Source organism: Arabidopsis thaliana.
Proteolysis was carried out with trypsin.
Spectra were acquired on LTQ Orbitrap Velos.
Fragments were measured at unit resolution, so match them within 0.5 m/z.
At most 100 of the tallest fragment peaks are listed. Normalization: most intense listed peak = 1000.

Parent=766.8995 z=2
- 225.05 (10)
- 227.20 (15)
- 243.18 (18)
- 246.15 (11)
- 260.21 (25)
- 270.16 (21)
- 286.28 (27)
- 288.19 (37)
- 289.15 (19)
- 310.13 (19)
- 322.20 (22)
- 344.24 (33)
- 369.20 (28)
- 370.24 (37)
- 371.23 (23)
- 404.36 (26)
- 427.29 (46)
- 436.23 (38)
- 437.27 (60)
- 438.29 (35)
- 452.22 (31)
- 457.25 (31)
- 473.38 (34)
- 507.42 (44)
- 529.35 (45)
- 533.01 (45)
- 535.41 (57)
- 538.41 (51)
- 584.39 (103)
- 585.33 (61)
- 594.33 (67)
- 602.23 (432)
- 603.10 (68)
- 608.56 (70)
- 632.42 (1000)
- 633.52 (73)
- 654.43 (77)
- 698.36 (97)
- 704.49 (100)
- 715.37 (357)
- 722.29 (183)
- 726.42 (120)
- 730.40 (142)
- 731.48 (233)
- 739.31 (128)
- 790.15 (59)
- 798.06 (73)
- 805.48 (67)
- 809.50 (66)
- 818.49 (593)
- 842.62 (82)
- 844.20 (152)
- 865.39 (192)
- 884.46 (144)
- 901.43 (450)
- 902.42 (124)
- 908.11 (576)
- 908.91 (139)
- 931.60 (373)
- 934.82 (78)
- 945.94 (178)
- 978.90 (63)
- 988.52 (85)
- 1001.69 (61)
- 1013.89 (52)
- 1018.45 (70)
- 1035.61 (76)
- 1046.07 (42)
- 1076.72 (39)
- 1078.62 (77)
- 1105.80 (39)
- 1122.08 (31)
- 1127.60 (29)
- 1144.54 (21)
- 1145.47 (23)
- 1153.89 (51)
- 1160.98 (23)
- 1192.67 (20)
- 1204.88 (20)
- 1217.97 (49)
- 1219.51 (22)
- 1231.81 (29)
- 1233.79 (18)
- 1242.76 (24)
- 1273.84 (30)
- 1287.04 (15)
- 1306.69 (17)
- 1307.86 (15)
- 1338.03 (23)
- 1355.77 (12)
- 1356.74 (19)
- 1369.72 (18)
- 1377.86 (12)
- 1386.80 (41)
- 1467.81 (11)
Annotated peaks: y2+ (260.21) | y3-H2O+ (370.24) | a4+ (427.29) | b4-H2O+ (437.27) | y4+ (535.41) | b5-H2O+ (584.39) | b5+ (602.23) | b5+ 13C (603.10) | y5+ (632.42) | y5+ 13C (633.52) | b6-NH3+ (698.36) | b6+ (715.37) | y6+ (818.49) | b7-NH3+ (884.46) | b7+ (901.43) | b7+ 13C (902.42) | y7+ (931.60) | y8+ (1078.62) | b9-H2O+ (1127.60) | b9+ (1145.47) | y9+ (1192.67) | b11-NH3+ (1369.72) | b11+ (1386.80)
Top hit: (+26.02)-EANNFLWPFQLK (0.90)
Precursor error: +1.4 ppm
Matched intensity: 49%
Bond coverage: 9 of 11
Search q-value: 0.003
Observed mass: 1531.784 Da
Residues whose order the peaks leave open: E1-N3